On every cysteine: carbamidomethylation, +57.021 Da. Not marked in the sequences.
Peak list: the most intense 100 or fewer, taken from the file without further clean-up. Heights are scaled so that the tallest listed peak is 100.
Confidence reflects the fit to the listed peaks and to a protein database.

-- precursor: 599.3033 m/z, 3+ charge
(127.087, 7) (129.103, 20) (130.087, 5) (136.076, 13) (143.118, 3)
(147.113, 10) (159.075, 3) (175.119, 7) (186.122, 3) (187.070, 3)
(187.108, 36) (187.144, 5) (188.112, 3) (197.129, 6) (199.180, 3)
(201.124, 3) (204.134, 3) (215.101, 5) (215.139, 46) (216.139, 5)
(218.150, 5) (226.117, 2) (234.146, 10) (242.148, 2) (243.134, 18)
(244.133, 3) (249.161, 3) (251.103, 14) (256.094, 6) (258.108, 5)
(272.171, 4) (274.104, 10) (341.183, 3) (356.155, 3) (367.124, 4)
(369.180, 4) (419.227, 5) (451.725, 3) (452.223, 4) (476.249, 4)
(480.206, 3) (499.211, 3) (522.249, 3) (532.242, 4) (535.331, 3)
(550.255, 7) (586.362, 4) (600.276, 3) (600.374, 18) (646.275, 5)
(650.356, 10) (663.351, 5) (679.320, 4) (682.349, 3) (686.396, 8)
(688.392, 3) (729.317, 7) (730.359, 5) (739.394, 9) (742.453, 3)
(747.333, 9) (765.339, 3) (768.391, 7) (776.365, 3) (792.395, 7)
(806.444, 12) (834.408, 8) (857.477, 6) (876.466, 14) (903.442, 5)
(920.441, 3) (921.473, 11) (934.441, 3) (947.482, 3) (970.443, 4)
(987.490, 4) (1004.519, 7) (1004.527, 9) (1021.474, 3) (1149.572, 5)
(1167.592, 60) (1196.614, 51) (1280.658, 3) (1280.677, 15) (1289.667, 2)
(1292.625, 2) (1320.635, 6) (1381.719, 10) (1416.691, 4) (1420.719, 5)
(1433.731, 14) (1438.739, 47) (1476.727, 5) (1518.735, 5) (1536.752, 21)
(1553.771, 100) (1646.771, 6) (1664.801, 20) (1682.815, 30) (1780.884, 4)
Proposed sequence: LEN(+0.98)GTIYQRPFGGQSK
Confidence in the match: 98%
Mods: deamidation on N3
Elemental formula: C79H122N22O26
Mass error: -1.1 ppm
Share of listed intensity explained: 55%
Order not shown by the fragments: R9-F11, G13-Q14
Explained peaks:
147.113	y1
234.146	y2
419.227	y4
476.249	y5
876.466	y8
1004.527	y9
1167.592	y10
1280.677	y11
1381.719	y12
1438.739	y13
1553.771	y14
1682.815	y15
243.134	b2
920.441	b8
1320.635	b11
129.103	y1-H2O
130.087	y1-NH3
216.139	y2-H2O
987.490	y9-NH3
1149.572	y10-H2O
682.349	y12-H2O++
1420.719	y13-H2O
1536.752	y14-NH3
768.391	y14-H2O++
1664.801	y15-H2O
499.211	b5-NH3
1416.691	b13-H2O
215.139	a2
159.075	int(GT)
256.094	int(N(+0.98)GT-H2O)
274.104	int(N(+0.98)GT)
136.076	imm. Y
244.133	b2 M+1

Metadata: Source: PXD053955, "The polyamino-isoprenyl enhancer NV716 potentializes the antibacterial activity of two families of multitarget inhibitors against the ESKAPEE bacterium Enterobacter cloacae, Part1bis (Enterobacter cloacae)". The material is from Enterobacter cloacae. Recorded for this sample: strain: ATCC 23355; material: cell lysate; extract: streptavidin enrichment of click-labelled proteins. Protein cleavage by trypsin. The experiment used Q Exactive Plus as its mass spectrometer. Where isotope peaks gave a fragment's charge, it was converted to its singly charged m/z.